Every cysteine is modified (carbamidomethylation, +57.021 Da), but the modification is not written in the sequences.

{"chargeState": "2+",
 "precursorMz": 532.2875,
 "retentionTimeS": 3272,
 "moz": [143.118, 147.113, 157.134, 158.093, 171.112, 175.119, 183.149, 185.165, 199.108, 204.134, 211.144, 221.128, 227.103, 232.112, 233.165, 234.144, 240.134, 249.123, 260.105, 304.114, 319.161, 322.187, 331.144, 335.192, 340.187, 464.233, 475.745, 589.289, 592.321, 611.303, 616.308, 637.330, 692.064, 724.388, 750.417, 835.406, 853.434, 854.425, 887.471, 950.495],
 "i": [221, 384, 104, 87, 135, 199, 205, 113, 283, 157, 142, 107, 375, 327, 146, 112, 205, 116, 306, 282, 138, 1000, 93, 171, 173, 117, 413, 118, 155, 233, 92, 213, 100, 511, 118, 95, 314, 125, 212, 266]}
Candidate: LPELFETSK
P(correct): 99%
PTMs: none
Chemical formula: C49H78N10O16
Calculated monoisotopic mass: 1062.5597 Da
Share of listed intensity explained: 32%
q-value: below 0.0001
Measured neutral mass: 1062.560 Da
Identified fragments: 724.39 -> y(6) | 475.75 -> y(8)²⁺ | 147.11 -> y(1) | 853.43 -> y(7) | 611.30 -> y(5) | 183.15 -> a(2) | 340.19 -> b(3) | 335.19 -> y(3) | 211.14 -> b(2) | 464.23 -> y(4) | 234.14 -> y(2)

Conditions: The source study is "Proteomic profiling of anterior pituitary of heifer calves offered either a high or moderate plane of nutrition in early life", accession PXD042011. Taxonomy: Bos taurus. Recorded for this sample: material: anterior pituitary; time: 21 weeks of age. The protein sample was treated with trypsin for digestion. MS instrument: Q Exactive HF | fragmentation: HCD.